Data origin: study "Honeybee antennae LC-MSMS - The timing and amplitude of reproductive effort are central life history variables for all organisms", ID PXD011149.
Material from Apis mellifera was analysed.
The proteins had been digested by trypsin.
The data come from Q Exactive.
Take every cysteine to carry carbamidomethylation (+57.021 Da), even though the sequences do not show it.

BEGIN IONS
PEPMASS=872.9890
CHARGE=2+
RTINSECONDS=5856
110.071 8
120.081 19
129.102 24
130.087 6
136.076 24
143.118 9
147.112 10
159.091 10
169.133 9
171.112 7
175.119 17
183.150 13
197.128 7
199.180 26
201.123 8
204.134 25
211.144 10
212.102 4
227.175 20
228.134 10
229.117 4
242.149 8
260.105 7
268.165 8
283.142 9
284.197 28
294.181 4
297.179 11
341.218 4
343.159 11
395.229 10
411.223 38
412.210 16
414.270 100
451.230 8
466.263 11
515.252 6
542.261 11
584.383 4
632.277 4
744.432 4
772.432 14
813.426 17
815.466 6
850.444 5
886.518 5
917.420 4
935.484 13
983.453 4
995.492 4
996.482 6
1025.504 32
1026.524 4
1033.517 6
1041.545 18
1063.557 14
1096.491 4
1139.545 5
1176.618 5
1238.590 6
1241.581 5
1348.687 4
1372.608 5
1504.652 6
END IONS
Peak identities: y1 +K at 147.112; y2 +G at 204.134; y4 +PI at 414.270; y8 at 772.432; y11 +GAY at 1063.557; y14 +GDL at 1348.687; b2 +IL at 227.175; b3 +G at 284.197; y1-H2O at 129.102; y1-NH3 at 130.087; a2 at 199.180; int. GLG at 228.134; int. LGA at 242.149; int. GIP at 268.165; int. LGLG at 341.218; int. GLGD at 343.159; immonium Y at 136.076
Top candidate: ILGLGDLGAYGMGIPIGK (very strong, 99%)
Mods: none
Formula: C80H133N19O22S
Calculated monoisotopic mass: 1743.9593 Da
Matched intensity: 44%
Bonds covered: 8 of 17
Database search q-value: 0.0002
From protein: Malic enzyme (LOC411813, A0A7M7R5R9)
Order not fixed by the main ion series: G5-L7, G8-Y10, G11-I14, P15-I16